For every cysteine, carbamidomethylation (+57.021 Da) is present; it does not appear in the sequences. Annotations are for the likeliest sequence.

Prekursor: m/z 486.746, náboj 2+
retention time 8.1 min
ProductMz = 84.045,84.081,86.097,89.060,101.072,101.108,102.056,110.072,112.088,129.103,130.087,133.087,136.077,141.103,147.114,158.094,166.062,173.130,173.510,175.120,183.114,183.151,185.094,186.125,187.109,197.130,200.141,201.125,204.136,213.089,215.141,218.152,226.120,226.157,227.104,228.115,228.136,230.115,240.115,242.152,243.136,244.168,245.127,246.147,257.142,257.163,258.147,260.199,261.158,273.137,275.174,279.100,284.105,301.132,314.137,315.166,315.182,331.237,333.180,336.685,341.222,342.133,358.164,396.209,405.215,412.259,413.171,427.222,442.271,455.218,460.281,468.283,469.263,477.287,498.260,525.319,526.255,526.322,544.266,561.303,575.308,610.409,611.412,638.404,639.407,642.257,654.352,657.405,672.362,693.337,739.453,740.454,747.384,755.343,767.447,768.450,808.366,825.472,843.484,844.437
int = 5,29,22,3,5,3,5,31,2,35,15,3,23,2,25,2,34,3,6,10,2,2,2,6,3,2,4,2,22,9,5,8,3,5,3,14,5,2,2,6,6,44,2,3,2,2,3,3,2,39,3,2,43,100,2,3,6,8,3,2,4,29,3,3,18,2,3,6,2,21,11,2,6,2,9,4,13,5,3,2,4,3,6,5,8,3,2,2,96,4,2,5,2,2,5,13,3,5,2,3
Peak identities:
147.11 y1+ +K
218.15 y2+ +A
331.24 y3+ +L
460.28 y4+ +E
575.31 y5+ +D
672.36 y6+ +P
336.69 y6++
405.22 y7++ +H
301.13 b2+ +YH
642.26 b5+ +PDE
755.34 b6+ +L
129.10 y1-H2O+
130.09 y1-NH3+
200.14 y2-H2O+
201.13 y2-NH3+
442.27 y4-H2O+
654.35 y6-H2O+
396.21 y7-H2O++
808.37 b7-H2O+
273.14 a2+
185.09 int(PD-CO)
213.09 int(PD)
215.14 int(EL-CO)
243.14 int(EL)
342.13 int(PDE)
358.16 int(DEL)
455.22 int(PDEL)
526.26 int(PDELA)
84.05 immonium E-H2O
84.08 immonium K-NH3
86.10 immonium L/I
101.11 immonium K
102.06 immonium E
110.07 immonium H
136.08 immonium Y
Shortlist:
1. YHPDELAK, probability 0.99
Modified residues: none | Calculated monoisotopic mass: 971.4712 Da | Share of listed intensity explained: 61% | Bonds covered: 7 of 7 | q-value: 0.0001 | From protein: Glucokinase-1 (GLK1, P17709) | Taxon: Saccharomyces cerevisiae | Observed mass: 971.477 Da | Order taken from the database: none

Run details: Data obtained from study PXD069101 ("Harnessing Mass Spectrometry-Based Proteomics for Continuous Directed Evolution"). Source species: Saccharomyces cerevisiae. Sample details: method: nano C18 LC, Orbitrap Fusion DDA, label-free. Protein digestion was performed with trypsin. Note that fragmentation was by HCD.